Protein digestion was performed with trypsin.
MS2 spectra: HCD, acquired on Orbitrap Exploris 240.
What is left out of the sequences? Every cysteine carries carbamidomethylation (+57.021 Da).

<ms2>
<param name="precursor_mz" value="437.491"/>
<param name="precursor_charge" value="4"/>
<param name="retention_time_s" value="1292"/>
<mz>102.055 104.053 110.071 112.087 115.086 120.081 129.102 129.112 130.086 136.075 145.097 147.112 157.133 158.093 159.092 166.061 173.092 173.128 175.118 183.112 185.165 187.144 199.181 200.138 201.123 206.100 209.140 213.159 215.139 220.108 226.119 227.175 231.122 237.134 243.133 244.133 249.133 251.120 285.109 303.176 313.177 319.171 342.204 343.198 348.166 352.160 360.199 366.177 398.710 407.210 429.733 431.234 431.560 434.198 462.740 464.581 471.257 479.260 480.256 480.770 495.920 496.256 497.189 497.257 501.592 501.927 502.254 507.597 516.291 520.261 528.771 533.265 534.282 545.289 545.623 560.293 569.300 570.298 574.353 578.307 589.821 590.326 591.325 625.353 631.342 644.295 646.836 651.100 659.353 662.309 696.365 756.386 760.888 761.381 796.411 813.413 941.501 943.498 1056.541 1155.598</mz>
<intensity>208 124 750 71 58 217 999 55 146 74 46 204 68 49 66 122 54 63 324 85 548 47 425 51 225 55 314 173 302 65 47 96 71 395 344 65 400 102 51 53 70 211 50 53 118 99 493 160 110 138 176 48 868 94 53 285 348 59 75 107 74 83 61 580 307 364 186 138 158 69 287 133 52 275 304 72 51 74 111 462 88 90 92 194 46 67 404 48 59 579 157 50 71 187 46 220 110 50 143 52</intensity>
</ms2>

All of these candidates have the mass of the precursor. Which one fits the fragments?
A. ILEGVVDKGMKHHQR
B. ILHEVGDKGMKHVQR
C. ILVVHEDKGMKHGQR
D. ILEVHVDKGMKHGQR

D; ILEVHVDKGMKHGQR. The number of matched b and y ions is 8 for A, 8 for B, 18 for C and 24 for D.

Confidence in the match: 0.99
Fragment assignments: 431.560 (y11+++), 110.071 (imm(H)), 497.257 (y4), 360.199 (y3), 578.307 (y10++), 199.181 (a2), 646.836 (y11++), 249.133 (y4++), 237.134 (int(VH)), 471.257 (y8++), 243.133 (int(LE)), 175.118 (y1), 209.140 (int(VH-CO)), 545.623 (y14+++ M+1), 215.139 (int(LE-CO)), 528.771 (y9++), 464.581 (y12+++), 545.289 (y14+++), 813.413 (y7), 102.055 (imm(E)), 625.353 (y5), 366.177 (int(EVH)), 696.365 (y12++), 1056.541 (y9), 507.597 (y13+++), 407.210 (y7++), 104.053 (imm(M)), 348.166 (int(EVH-H2O)), 941.501 (y8), 352.160 (int(HVD)), 227.175 (b2), 480.256 (int(HVDK)), 760.888 (y13++), 112.087 (imm(R-NH3)), 313.177 (y5++), 520.261 (y9-NH3++), 479.260 (int(LEVH)), 129.112 (imm(R)), 462.740 (y8-NH3++), 343.198 (int(VDK)), 303.176 (y2), 1155.598 (y10), 569.300 (y10-H2O++), 756.386 (y6), 342.204 (int(LEV)), 158.093 (y1-NH3)